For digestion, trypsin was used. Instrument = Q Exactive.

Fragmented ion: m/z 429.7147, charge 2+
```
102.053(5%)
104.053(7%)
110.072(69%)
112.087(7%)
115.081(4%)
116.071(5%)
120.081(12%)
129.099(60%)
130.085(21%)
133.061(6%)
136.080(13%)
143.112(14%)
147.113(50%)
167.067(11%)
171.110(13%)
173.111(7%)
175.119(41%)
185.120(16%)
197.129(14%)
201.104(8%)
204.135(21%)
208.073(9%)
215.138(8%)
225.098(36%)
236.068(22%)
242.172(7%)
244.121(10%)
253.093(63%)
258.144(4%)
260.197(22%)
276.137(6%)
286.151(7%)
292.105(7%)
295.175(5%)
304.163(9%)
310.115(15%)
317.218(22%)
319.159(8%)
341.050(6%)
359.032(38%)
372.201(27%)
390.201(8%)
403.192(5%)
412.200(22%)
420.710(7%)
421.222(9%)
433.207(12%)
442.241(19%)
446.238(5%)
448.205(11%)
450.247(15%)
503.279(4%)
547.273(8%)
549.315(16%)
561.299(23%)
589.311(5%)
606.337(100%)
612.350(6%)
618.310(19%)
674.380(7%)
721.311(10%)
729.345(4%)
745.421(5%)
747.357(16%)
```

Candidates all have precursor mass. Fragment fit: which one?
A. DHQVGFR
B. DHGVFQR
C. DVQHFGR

B, peptide DHGVFQR.

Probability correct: 0.99
Ion assignments:
y1: 175.119
y3: 450.247
y4: 549.315
y5: 606.337
y6 2+: 372.201
b2: 253.093
b3: 310.115
y2-NH3: 286.151
y5-NH3: 589.311
b3-H2O: 292.105
a2: 225.098
p-H2O 2+: 420.710
imm H: 110.072
imm R-NH3: 112.087
imm F: 120.081